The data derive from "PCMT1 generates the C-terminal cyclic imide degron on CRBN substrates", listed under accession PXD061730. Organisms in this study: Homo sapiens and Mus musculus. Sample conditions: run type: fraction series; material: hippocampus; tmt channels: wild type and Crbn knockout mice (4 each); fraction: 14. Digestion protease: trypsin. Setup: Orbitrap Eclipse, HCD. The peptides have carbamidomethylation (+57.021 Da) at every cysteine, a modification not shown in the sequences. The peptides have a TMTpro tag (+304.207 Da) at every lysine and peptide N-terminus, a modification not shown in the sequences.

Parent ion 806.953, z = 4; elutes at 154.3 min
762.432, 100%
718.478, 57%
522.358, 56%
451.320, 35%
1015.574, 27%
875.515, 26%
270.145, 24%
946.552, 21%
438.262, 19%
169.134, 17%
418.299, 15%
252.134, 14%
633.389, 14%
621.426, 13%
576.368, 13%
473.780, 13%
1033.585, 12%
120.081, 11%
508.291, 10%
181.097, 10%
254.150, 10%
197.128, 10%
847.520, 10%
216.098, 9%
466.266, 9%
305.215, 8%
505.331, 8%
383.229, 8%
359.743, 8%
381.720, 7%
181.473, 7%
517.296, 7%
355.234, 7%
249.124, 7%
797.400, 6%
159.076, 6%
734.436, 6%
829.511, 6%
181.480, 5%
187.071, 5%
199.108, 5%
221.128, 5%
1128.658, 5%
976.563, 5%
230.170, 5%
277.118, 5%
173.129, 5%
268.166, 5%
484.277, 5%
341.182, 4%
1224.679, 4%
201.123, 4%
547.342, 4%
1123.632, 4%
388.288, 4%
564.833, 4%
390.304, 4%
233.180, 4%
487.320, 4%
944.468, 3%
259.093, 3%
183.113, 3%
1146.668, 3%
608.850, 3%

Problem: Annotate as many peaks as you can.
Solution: 762.432: b5, 718.478: y4, 522.358: y2, 451.320: y1, 1015.574: b8-H2O, 875.515: b6, 270.145: PTA internal, 946.552: b7, 169.134: VP-CO internal, 418.299: b1, 252.134: PTA-H2O internal, 633.389: b4, 621.426: y3, 576.368: b3, 1033.585: b8, 120.081: F immonium, 181.097: PT-H2O internal, 197.128: VP internal, 847.520: y5, 216.098: SQ internal, 305.215: whole tag, 505.331: b2, 383.229: PTAL internal, 359.743: y4++, 249.124: TF internal, 159.076: SA internal, 734.436: a5, 829.511: y5-H2O, 187.071: GE internal, 199.108: PT internal, 221.128: TF-CO internal, 1128.658: b9-H2O, 976.563: y6, 277.118: FE internal, 173.129: SL-CO internal, 268.166: PVA internal, 484.277: PTALT internal, 1224.679: y8, 201.123: SL internal, 1123.632: y7, 390.304: a1, 487.320: b2-H2O, 259.093: EE internal, 183.113: SL-H2O internal, 1146.668: b9

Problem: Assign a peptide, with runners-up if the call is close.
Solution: LSAGELASLSASQVPTALTFEEPVAK
Chance of being right: 99%
Other possibilities: nothing close

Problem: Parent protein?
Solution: Isoform 4 of Microtubule-associated protein 4 (Map4, P27546-4, Mus musculus), residues 365 to 390; it is shared, with other genes numbering 1.